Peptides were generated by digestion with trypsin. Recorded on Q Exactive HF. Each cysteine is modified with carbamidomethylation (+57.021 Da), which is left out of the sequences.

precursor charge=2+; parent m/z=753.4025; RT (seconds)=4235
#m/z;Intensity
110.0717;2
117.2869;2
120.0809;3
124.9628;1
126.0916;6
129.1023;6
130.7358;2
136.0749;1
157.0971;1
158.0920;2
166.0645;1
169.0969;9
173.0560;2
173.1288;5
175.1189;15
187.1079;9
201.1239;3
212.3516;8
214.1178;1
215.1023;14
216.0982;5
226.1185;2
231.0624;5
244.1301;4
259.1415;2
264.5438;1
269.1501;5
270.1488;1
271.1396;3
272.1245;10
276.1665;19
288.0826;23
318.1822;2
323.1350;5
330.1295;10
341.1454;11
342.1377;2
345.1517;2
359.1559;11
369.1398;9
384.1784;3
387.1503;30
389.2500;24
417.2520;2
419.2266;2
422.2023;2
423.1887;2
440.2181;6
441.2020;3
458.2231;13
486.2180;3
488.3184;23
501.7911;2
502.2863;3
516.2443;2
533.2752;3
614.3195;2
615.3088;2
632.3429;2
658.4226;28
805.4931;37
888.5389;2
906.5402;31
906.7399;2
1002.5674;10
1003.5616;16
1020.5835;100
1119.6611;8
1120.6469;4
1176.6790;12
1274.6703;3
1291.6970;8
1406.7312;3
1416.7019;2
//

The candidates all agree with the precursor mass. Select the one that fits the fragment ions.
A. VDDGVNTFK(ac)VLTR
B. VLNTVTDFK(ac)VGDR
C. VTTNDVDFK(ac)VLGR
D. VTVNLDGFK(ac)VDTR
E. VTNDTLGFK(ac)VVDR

Choice A, VDDGVNTFK(ac)VLTR. The number of matched b and y ions is 16 for A, 2 for B, 4 for C, 4 for D and 3 for E.

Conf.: 99%
Marked peaks:
- 175.12: y1
- 276.17: y2
- 389.25: y3
- 488.32: y4
- 658.42: y5
- 805.49: y6
- 906.54: y7
- 1020.58: y8
- 1119.66: y9
- 1176.68: y10
- 1291.70: y11
- 1406.73: y12
- 215.10: b2
- 330.13: b3
- 387.15: b4
- 486.22: b5
- 158.09: y1-NH3
- 259.14: y2-NH3
- 1002.57: y8-H2O
- 1003.56: y8-NH3
- 501.79: y8-H2O 2+
- 502.29: y8-NH3 2+
- 1274.67: y11-NH3
- 369.14: b4-H2O
- 187.11: a2
- 359.16: a4
- 458.22: a5
- 129.10: internal GV-CO
- 157.10: internal GV
- 173.06: internal DG
- 214.12: internal VN
- 216.10: internal NT
- 231.06: internal DD
- 271.14: internal GVN
- 272.12: internal DGV
- 288.08: internal DDG
- 318.18: internal FK(ac)
- 417.25: internal FK(ac)V
- 419.23: internal TFK(ac)
- 533.28: internal NTFK(ac)
- 120.08: immonium F
- 126.09: immonium K(ac)-NH3